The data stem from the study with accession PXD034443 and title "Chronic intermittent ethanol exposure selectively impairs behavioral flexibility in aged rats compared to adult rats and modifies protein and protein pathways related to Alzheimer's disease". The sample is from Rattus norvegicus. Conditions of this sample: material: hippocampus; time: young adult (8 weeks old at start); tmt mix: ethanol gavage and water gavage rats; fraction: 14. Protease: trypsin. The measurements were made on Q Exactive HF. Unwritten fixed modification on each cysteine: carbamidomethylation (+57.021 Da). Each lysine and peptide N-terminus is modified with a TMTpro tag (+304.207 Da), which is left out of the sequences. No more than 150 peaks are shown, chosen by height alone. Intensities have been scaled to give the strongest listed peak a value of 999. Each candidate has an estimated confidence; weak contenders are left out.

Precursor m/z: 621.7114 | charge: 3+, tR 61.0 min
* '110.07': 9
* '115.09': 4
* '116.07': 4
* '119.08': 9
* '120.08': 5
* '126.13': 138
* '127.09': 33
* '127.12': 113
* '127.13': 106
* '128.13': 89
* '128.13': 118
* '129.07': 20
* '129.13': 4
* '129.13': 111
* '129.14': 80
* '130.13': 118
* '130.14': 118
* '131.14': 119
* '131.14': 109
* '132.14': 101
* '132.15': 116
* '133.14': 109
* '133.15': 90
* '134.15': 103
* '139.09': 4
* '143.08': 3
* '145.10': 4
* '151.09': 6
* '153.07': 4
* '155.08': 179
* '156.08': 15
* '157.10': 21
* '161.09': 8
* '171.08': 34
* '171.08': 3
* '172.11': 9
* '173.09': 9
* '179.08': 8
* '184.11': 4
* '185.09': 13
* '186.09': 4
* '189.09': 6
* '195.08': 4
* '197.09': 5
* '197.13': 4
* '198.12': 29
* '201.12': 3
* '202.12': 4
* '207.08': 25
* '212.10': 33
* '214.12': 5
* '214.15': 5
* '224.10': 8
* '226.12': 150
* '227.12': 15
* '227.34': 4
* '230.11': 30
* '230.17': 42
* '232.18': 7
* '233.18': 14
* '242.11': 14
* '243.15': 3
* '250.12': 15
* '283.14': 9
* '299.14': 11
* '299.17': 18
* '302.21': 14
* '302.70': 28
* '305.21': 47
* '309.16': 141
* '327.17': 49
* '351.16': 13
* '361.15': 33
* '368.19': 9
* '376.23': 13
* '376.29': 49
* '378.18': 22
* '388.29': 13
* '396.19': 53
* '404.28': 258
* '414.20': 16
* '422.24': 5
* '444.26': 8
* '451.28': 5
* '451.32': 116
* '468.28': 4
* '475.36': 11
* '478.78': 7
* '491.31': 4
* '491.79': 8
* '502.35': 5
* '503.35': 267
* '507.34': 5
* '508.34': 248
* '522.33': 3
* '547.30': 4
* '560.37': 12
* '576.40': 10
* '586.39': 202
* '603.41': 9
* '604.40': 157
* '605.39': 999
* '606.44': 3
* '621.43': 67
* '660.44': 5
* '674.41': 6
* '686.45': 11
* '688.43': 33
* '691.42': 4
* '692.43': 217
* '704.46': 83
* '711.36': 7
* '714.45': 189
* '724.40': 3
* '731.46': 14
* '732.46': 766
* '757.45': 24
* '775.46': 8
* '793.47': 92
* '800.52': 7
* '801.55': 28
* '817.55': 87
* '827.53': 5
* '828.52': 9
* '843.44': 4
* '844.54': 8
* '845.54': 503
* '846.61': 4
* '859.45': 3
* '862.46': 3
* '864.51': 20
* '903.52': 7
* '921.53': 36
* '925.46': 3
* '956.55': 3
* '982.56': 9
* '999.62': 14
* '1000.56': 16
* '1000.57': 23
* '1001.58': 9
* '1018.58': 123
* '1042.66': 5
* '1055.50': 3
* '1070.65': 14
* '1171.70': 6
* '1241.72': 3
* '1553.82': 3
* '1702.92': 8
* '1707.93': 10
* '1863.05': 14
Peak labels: 126.13 reporter ion; 127.09 int PG-CO; 127.12 reporter ion; 127.13 reporter ion; 128.13 reporter ion; 128.13 reporter ion; 129.07 int GA; 129.13 reporter ion; 129.13 reporter ion; 129.14 reporter ion; 130.13 reporter ion; 130.14 reporter ion; 131.14 reporter ion; 131.14 reporter ion; 132.14 reporter ion; 132.15 reporter ion; 133.14 reporter ion; 133.15 reporter ion; 134.15 reporter ion; 145.10 int AT-CO; 155.08 int PG; 156.08 int PG 13C; 157.10 int SP-CO; 161.09 int TS-CO; 171.08 int TS-H2O; 173.09 int AT; 185.09 int SP; 189.09 int TS; 201.12 int VT; 202.12 int TQ-CO; 212.10 int TQ-H2O; 224.10 int SPG-H2O; 226.12 int PGA; 227.12 int PGA 13C; 230.11 int TQ; 242.11 int SPG; 305.21 whole tag; 327.17 int PGAT; 376.29 a1+; 404.28 b1+; 414.20 int PGATS; 451.32 y1+; 475.36 a2+; 503.35 b2+; 508.34 y2+; 576.40 a3+; 586.39 b3-H2O+; 604.40 b3+; 605.39 y3+; 674.41 y4-H2O+; 692.43 y4+; 704.46 a4+; 714.45 b4-H2O+; 732.46 b4+; 775.46 y5-H2O+; 793.47 y5+; 817.55 a5+; 827.53 b5-H2O+; 828.52 b5-NH3+; 845.54 b5+; 864.51 y6+; 903.52 y7-H2O+; 921.53 y7+; 999.62 b7+; 1000.57 y8-H2O+; 1001.58 y8-H2O+ 13C; 1018.58 y8+; 1042.66 a8+; 1070.65 b8+; 1171.70 b9+
Proposed sequence: VVTQLPGATSPGK (99%)
Modified residues: only the fixed ones
Chemical formula: C71[13C]14H145N17[15N]4O24
Calculated mass: 1862.1122 Da
Error: +0.1 ppm
Share of listed intensity explained: 88%
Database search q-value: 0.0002
Neutral mass: 1862.112 Da